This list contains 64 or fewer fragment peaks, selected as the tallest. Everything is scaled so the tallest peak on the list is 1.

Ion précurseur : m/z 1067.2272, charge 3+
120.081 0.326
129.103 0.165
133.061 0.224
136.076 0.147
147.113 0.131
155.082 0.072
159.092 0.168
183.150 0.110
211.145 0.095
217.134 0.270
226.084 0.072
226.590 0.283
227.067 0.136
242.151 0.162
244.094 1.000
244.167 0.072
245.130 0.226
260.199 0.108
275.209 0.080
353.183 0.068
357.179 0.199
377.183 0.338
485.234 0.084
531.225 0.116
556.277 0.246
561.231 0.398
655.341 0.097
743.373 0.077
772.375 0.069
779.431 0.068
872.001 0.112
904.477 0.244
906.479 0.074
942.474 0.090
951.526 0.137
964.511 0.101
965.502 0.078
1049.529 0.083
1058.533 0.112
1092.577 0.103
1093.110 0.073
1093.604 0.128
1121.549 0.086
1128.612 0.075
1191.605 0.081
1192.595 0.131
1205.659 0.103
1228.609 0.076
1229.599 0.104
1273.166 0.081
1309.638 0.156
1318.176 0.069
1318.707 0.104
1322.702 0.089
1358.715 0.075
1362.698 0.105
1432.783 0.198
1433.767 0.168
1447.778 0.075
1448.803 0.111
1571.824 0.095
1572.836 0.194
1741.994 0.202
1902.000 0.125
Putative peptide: DQIQAVC(cam)EAGLIC(cam)PLVNLLQNAEFDIKK
How sure: 0.99
Could also be: none close
Mods: carbamidomethylation on C7 and carbamidomethylation on C13 | Molecular formula: C140H231N37O44S2 | Monoisotopic mass: 3198.6417 Da | Precursor error: +5.6 ppm | Intensity explained: 44%
Annotation: 147.113: y_1; 275.209: y_2; 779.431: y_6; 964.511: y_8; 1092.577: y_9; 1205.659: y_10; 1432.783: y_12; 1741.994: y_15; 1902.000: y_16; 951.526: y_16 2+; 1093.110: y_19 2+; 1128.612: y_20 2+; 1273.166: y_22 2+; 1322.702: y_23 2+; 244.094: b_2; 357.179: b_3; 485.234: b_4; 556.277: b_5; 655.341: b_6; 129.103: y_1-H2O; 226.084: b_2-H2O; 227.067: b_2-NH3; 242.151: AGL internal; 120.081: Imm-F; 1093.604: y_19 2+ M+1

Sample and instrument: Biological source: Arabidopsis thaliana. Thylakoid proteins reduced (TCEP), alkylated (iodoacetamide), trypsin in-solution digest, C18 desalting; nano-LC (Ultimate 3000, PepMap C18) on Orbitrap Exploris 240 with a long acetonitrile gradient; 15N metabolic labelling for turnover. Conditions of this sample: strain: Col-0; genotype: wild type; treatment: 15N metabolic labelling. Enzyme used for proteolysis: trypsin. Acquired on Orbitrap Exploris 240 with HCD.